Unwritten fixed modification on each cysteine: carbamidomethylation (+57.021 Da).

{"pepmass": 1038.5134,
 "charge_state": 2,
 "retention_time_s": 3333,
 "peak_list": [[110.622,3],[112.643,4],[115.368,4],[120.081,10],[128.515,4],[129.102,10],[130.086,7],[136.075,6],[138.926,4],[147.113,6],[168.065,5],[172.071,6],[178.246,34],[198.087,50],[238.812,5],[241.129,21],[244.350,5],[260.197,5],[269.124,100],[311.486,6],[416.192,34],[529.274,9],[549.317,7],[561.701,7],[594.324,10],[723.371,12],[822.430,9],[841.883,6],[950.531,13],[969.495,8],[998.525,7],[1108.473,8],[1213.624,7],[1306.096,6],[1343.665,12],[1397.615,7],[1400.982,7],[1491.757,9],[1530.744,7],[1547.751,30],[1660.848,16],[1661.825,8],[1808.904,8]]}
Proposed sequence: (+26)-NGAFIGFMFDKVEGNYLK (prob. 90%)
Mods: an acetaldehyde adduct on the N-terminus; Theoretical neutral mass: 2075.0186 Da; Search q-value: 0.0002; Measured neutral mass: 2075.012 Da
Peak identities: 120.081 [immonium F], 129.102 [y1-H2O], 130.086 [y1-NH3], 136.075 [immonium Y], 147.113 [y1], 172.071 [internal-GN], 198.087 [b2], 241.129 [a3], 260.197 [y2], 269.124 [b3], 416.192 [b4], 529.274 [b5], 594.324 [y5], 723.371 [y6], 822.430 [y7], 950.531 [y8], 1343.665 [y11], 1530.744 [y13-NH3], 1547.751 [y13], 1660.848 [y14]

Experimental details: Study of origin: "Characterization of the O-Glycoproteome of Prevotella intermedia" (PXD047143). Sample from Prevotella intermedia ATCC 25611 = DSM 20706. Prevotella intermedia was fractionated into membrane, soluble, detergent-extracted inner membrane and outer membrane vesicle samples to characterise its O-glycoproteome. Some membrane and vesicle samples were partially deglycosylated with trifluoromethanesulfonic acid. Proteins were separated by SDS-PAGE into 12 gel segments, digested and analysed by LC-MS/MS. Recorded for this sample: strain: ATCC 25611. Enzyme used for proteolysis: trypsin. The instrument in this experiment was Orbitrap Fusion Lumos.